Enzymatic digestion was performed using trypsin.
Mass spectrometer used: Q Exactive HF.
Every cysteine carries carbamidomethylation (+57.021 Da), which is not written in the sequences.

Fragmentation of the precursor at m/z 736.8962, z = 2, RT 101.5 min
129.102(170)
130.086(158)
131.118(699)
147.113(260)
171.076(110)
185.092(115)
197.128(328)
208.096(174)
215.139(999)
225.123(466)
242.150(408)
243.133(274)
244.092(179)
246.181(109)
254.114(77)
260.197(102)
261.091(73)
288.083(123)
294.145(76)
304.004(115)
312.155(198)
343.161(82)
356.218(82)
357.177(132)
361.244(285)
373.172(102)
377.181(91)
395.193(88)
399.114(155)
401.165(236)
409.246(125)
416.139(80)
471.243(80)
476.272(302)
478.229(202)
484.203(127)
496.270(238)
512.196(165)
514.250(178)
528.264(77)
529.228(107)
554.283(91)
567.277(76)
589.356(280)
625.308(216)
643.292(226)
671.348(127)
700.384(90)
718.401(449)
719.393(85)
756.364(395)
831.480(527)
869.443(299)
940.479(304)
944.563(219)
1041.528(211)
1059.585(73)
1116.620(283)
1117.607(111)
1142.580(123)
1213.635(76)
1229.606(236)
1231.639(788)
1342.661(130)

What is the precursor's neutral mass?
Mass (neutral) 1471.778 Da, computed as (m/z − 1.00728) × 2.

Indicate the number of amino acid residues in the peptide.
The peptide is 13 residues long.

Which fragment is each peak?
  147.113 y1
  260.197 y2
  361.244 y3
  476.272 y4
  589.356 y5
  718.401 y6
  831.480 y7
  944.563 y8
  1059.585 y9
  1116.620 y10
  1231.639 y11
  242.150 b2
  357.177 b3
  529.228 b5
  129.102 y1-H2O
  130.086 y1-NH3
  700.384 y6-H2O
  1213.635 y11-H2O
  1342.661 y12-NH3
  671.348 y12-H2O 2+
  225.123 b2-NH3
  512.196 b5-NH3
  197.128 int(TL-H2O)
  215.139 int(TL)
  244.092 int(QD)
  288.083 int(DGD)
  356.218 int(IIE)
  401.165 int(DGDI)
  416.139 int(QDGD)
  471.243 int(DIIE)

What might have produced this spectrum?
{"LQDGDIIEIDTLK": 0.99}
Further peaks fit a co-eluting peptide: ELSTTALMESYVK (2+, m/z 736.37): b2 243.133, y2 246.181, y3 409.246, y6 756.364, y7 869.443, y8 940.479, y9 1041.528, y10 1142.580, y11 1229.606